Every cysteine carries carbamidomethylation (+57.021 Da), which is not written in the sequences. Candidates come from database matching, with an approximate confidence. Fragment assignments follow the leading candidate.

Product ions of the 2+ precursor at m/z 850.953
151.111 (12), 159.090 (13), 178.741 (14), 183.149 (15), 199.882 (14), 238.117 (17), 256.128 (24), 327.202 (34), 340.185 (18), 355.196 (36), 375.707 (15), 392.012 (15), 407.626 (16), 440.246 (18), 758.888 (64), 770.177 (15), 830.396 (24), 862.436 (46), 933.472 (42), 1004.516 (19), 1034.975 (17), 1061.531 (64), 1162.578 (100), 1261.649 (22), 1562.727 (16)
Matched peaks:
mz,ion
862.44,y8
933.47,y9
1004.52,y10
1061.53,y11
1162.58,y12
1261.65,y13
758.89,y16^2
440.25,b5
238.12,int. APS-H2O
256.13,int. APS
355.20,int. PSAV
Call: LAPSAVTGAAGEFVSAPR (highly likely)
Modified residues: none | Molecular formula: C75H121N21O24 | Theoretical neutral mass: 1699.8893 Da | Share of listed intensity explained: 66% | Backbone bonds with an ion: 7 of 17 | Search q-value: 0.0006 | From protein: Probable M18 family aminopeptidase 2 (apeB, I7FLC6) | Location: 207-224 | Species: Mycolicibacterium smegmatis

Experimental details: This sample is of Mycolicibacterium smegmatis origin. Sample conditions: material: cells; genotype: ApeB-FLAG; treatment: anhydrotetracycline induction; dose: 10 ng/mL anhydrotetracycline; time: stationary phase (24 h); medium: Middlebrook 7H9 with 0.2% glycerol and 0.05% Tween 80; extract: anti-FLAG immunoprecipitation eluate. The proteins had been digested by trypsin. Which instrument and fragmentation? Orbitrap Fusion Lumos and HCD.